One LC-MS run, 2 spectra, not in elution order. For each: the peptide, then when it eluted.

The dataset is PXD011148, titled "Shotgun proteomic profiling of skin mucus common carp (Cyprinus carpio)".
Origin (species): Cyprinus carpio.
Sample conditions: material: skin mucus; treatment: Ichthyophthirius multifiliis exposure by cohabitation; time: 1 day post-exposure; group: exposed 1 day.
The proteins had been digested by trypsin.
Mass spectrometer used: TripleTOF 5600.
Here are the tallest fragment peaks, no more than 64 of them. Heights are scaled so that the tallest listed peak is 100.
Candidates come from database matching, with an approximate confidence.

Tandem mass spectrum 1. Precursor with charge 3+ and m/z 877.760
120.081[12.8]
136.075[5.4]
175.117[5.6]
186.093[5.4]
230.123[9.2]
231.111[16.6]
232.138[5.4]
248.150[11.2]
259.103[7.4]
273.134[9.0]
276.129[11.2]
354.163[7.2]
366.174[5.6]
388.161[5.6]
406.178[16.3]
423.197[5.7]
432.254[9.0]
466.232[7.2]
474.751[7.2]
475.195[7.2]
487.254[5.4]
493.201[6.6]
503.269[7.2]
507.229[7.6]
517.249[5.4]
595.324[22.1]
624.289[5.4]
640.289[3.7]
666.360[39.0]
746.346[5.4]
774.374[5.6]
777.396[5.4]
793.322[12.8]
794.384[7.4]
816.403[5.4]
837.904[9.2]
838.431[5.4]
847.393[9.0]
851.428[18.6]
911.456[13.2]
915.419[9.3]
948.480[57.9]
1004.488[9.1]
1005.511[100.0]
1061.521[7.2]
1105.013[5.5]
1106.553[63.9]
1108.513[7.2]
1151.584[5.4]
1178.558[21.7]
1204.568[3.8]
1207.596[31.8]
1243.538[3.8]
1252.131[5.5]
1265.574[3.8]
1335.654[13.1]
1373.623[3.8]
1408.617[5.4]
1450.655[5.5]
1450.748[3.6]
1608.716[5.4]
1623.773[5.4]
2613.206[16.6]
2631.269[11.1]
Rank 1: QFFSNWKDKDQTTGPGQAYSIGR (very high)
What each peak is:
| m/z | ion |
|---|---|
| 120.081 | Imm-F |
| 136.075 | Imm-Y |
| 175.117 | y1 |
| 232.138 | y2 |
| 259.103 | b2-NH3 |
| 276.129 | b2 |
| 388.161 | internal-SNW |
| 406.178 | b3-NH3 |
| 423.197 | b3 |
| 432.254 | y4 |
| 466.232 | y9-NH3²⁺ |
| 474.751 | y9²⁺ |
| 493.201 | b4-NH3 |
| 503.269 | y10²⁺ |
| 595.324 | y5 |
| 624.289 | b5 |
| 640.289 | b10-NH3²⁺ |
| 666.360 | y6 |
| 777.396 | y7-NH3 |
| 793.322 | b6-NH3 |
| 847.393 | y16²⁺ |
| 851.428 | y8 |
| 911.456 | y17²⁺ |
| 948.480 | y9 |
| 1004.488 | y18²⁺ |
| 1005.511 | y10 |
| 1061.521 | y19²⁺ |
| 1105.013 | y20²⁺ |
| 1106.553 | y11 |
| 1178.558 | y21²⁺ |
| 1207.596 | y12 |
| 1335.654 | y13 |
| 1450.655 | y14 |
| 1608.716 | b13-H2O |
Eluted at 47.0 min

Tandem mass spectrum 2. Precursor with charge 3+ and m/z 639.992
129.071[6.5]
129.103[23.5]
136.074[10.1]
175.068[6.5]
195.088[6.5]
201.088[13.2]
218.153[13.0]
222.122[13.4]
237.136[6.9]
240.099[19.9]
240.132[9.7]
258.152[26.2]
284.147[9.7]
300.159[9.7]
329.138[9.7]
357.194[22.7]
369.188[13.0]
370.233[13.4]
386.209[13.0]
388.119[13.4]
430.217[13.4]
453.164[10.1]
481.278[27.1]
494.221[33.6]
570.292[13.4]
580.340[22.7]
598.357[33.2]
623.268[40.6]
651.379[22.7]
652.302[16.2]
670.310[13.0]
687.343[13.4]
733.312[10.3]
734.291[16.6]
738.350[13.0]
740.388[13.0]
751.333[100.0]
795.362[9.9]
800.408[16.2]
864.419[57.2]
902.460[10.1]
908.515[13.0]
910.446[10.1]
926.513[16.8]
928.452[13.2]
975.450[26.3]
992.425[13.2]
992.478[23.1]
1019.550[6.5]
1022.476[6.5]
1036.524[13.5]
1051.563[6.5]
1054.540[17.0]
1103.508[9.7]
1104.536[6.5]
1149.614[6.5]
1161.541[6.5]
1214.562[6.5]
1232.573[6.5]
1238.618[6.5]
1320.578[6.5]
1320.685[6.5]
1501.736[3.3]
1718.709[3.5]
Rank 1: EKQIVAEQQLQEM(+15.99)EAK (very high)
What each peak is:
| m/z | ion |
|---|---|
| 129.103 | y1-H2O |
| 201.088 | internal-AE |
| 218.153 | y2 |
| 240.132 | b2-H2O |
| 300.159 | internal-VAE |
| 386.209 | b3 |
| 481.278 | b4-H2O |
| 494.221 | y4 |
| 580.340 | b5-H2O |
| 598.357 | b5 |
| 623.268 | y5 |
| 651.379 | b6-H2O |
| 652.302 | y11-NH3²⁺ |
| 733.312 | y6-H2O |
| 734.291 | y6-NH3 |
| 751.333 | y6 |
| 864.419 | y7 |
| 975.450 | y8-NH3 |
| 992.478 | y8 |
| 1036.524 | b9-H2O |
| 1054.540 | b9 |
| 1103.508 | y9-NH3 |
| 1149.614 | b10-H2O |
Eluted at 20.7 min